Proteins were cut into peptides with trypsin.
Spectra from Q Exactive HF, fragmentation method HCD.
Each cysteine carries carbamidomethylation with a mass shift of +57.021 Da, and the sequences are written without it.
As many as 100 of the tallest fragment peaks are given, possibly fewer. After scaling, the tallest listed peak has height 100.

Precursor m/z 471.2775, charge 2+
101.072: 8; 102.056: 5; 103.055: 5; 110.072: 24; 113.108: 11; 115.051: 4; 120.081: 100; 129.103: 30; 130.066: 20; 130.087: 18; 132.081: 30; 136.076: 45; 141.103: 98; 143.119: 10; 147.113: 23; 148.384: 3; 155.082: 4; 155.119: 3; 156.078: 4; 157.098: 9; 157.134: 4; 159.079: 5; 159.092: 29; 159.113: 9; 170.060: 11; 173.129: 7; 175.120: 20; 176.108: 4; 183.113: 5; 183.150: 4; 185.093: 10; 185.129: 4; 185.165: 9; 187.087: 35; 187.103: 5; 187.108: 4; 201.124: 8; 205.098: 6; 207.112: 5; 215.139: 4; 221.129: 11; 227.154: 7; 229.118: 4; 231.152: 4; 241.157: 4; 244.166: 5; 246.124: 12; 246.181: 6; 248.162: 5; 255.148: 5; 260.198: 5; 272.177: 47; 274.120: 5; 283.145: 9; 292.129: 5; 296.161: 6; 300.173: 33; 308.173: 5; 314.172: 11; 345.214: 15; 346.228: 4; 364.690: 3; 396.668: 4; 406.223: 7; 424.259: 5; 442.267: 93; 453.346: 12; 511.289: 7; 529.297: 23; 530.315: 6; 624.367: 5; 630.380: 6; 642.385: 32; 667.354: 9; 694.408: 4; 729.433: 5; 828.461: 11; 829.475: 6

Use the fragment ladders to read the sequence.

Given a precursor m/z of 471.2775 and a charge of 2+, the neutral mass equals 940.540 Da.

From the C-terminus, the y series, with water plus one proton (19.018) as its origin:
y1 147.113: +128.095 = K
y2 248.162: +101.049 = T
y3 345.214: +97.052 = P
y4 442.267: +97.053 = P
y5 529.297: +87.030 = S
y6 642.385: +113.088 = L/I
y7 828.461: +186.076 = W
Last y ion to MH+: 113.09 = L/I

The peptide assignment is LWLSPPTK, for which the calculated mass is 940.538 Da. Note that the steps do not separate L from I.

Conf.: 0.99
Peak identities: 129.103 is y(1)-H2O, 130.087 is y(1)-NH3, 147.113 is y(1), 159.092 is Imm-W, 248.162 is y(2), 272.177 is a(2), 296.161 is int. PPT, 300.173 is b(2), 345.214 is y(3), 406.223 is y(7)-NH3(2+), 424.259 is y(4)-H2O, 442.267 is y(4), 511.289 is y(5)-H2O, 529.297 is y(5), 624.367 is y(6)-H2O, 642.385 is y(6), 828.461 is y(7)